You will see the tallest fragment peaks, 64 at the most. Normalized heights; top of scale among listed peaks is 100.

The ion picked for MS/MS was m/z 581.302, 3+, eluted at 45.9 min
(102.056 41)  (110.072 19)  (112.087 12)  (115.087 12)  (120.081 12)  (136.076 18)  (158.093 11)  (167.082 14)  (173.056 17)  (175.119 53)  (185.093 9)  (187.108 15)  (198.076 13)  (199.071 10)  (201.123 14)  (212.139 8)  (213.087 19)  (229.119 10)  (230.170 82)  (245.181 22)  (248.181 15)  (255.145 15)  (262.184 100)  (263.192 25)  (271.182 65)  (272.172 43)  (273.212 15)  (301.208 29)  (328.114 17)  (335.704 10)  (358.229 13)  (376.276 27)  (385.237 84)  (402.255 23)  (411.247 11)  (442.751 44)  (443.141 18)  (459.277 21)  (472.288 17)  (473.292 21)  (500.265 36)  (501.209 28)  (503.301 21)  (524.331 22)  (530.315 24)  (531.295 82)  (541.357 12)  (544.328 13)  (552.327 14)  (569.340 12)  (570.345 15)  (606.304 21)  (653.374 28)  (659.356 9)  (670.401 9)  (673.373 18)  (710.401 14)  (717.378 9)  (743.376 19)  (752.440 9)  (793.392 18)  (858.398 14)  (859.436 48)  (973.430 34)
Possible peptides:
  [TMT6plex]-ATEPDDDVELRPR (confidence 99%)
Calculated mass: 1740.8845 Da
Share of listed intensity explained: 60%
Cleavages seen: 10 of 12
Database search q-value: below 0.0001
From protein: Eukaryotic translation initiation factor 2-alpha kinase 3 (Eif2ak3, Q9Z2B5)
Protein's organism: Mus musculus
Observed mass: 1740.884 Da
Order taken from the database: P4-D5, L10-R11
Assignments:
(102.056 41)[E immonium]  (110.072 19)[none]  (112.087 12)[R-NH3 immonium]  (115.087 12)[none]  (120.081 12)[none]  (136.076 18)[none]  (158.093 11)[y1-NH3]  (167.082 14)[none]  (173.056 17)[none]  (175.119 53)[y1]  (185.093 9)[internal-PD-CO]  (187.108 15)[none]  (198.076 13)[none]  (199.071 10)[none]  (201.123 14)[internal-VE-CO]  (212.139 8)[none]  (213.087 19)[internal-PD]  (229.119 10)[internal-VE]  (230.170 82)[whole tag]  (245.181 22)[none]  (248.181 15)[none]  (255.145 15)[y2-NH3]  (262.184 100)[none]  (263.192 25)[none]  (271.182 65)[y4++]  (272.172 43)[y2]  (273.212 15)[a1]  (301.208 29)[b1]  (328.114 17)[internal-PDD]  (335.704 10)[y5++]  (358.229 13)[none]  (376.276 27)[none]  (385.237 84)[y6++]  (402.255 23)[b2]  (411.247 11)[y3-NH3]  (442.751 44)[y7++]  (443.141 18)[internal-PDDD]  (459.277 21)[none]  (472.288 17)[none]  (473.292 21)[none]  (500.265 36)[y8++]  (501.209 28)[none]  (503.301 21)[a3]  (524.331 22)[y4-NH3]  (530.315 24)[none]  (531.295 82)[b3]  (541.357 12)[y4]  (544.328 13)[none]  (552.327 14)[none]  (569.340 12)[none]  (570.345 15)[none]  (606.304 21)[y10++]  (653.374 28)[y5-NH3]  (659.356 9)[none]  (670.401 9)[y5]  (673.373 18)[none]  (710.401 14)[none]  (717.378 9)[none]  (743.376 19)[b5]  (752.440 9)[y6-NH3]  (793.392 18)[none]  (858.398 14)[b6]  (859.436 48)[none]  (973.430 34)[b7]

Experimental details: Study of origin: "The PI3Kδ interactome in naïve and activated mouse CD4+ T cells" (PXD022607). Organism: Mus musculus. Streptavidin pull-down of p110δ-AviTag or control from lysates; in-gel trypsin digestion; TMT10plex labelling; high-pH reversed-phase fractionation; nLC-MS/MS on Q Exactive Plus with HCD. Peptides were produced with trypsin as the protease. Fragment spectra were generated by HCD and measured on Q Exactive Plus.